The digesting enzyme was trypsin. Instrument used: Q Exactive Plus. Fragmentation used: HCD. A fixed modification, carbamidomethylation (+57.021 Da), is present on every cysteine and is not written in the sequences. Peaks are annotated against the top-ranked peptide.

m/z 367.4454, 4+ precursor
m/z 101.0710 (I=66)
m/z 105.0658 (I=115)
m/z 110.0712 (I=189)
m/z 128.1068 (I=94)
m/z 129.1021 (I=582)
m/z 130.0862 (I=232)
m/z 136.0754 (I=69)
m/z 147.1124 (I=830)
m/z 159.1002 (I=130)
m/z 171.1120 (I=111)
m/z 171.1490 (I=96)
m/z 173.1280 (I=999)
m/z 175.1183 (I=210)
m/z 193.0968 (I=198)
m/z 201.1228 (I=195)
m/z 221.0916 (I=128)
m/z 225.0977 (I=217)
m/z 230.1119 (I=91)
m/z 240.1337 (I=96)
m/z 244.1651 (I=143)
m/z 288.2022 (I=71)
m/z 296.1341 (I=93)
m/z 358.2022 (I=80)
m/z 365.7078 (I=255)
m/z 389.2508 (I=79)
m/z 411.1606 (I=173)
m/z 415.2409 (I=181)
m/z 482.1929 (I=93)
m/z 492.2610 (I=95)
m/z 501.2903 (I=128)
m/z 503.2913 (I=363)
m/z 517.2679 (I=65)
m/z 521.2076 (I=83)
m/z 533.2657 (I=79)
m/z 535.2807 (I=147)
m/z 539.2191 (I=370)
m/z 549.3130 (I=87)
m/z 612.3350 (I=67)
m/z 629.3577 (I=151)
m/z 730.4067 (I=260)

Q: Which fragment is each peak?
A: 101.0710 -> imm Q | 110.0712 -> imm H | 129.1021 -> y1-H2O | 130.0862 -> y1-NH3 | 147.1124 -> y1 | 173.1280 -> int(VT-CO) | 201.1228 -> int(VT) | 225.0977 -> b2 | 230.1119 -> int(TQ) | 244.1651 -> y2 | 296.1341 -> b3 | 365.7078 -> y6^2 | 411.1606 -> b4 | 415.2409 -> y7^2 | 482.1929 -> b5 | 521.2076 -> b6-H2O | 539.2191 -> b6 | 612.3350 -> y5-NH3 | 629.3577 -> y5 | 730.4067 -> y6

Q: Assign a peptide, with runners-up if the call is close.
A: SHADAGVVTQEKPK
Posterior probability: 99%